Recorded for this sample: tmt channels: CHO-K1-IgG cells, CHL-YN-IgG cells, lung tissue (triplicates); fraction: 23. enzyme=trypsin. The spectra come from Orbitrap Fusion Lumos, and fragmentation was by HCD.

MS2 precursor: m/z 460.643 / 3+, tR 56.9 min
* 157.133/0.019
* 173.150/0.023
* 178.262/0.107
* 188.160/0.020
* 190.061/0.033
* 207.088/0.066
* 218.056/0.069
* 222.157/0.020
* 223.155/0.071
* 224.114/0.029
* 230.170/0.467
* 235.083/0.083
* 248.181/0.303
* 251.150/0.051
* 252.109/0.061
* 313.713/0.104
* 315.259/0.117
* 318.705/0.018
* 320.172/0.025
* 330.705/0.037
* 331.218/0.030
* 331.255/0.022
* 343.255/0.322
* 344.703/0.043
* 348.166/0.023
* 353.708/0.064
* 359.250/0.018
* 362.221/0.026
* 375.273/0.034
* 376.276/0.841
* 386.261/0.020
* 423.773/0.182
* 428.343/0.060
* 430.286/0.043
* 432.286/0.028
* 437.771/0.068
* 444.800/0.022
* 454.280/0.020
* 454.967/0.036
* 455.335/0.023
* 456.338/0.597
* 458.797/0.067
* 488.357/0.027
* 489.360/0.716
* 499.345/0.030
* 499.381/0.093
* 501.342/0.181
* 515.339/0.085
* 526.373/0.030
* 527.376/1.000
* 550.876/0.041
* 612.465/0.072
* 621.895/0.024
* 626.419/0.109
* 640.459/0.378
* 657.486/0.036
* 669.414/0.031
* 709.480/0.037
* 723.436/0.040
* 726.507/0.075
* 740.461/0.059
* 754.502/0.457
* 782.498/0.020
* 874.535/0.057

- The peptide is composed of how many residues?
  Residue count: 8.

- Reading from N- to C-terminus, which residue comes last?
  K, that is, lysine.

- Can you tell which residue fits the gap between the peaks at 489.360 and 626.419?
  Measured gap 137.059 versus residue mass 137.059: a match to histidine (H).

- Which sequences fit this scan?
  [TMT6plex]-LLAINHLK[TMT6plex] - very high, 99%

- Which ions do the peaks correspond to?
  223.155,internal-HL-CO
224.114,internal-NH-CO
230.170,cleaved tag
251.150,internal-HL
252.109,internal-NH
313.713,y3++
315.259,a1
343.255,b1
359.250,y1-NH3
362.221,y4-NH3++
376.276,y1
428.343,a2
437.771,b6-NH3++
454.280,y6-NH3++
454.967,prec-NH3+++
456.338,b2
489.360,y2
499.381,a3
527.376,b3
612.465,a4
626.419,y3
640.459,b4
723.436,y4-NH3
726.507,a5
740.461,y4
754.502,b5
874.535,b6-NH3

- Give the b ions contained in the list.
  b1, b2, b3, b4 and b5.

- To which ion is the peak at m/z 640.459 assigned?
  The ion observed at m/z 640.459 is b4. It represents the first 4 residues (LLAI), charge 1+.

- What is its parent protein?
  HEAT repeat-containing protein 1 (Heatr1, A0A8C2MP98), residues 496 to 503.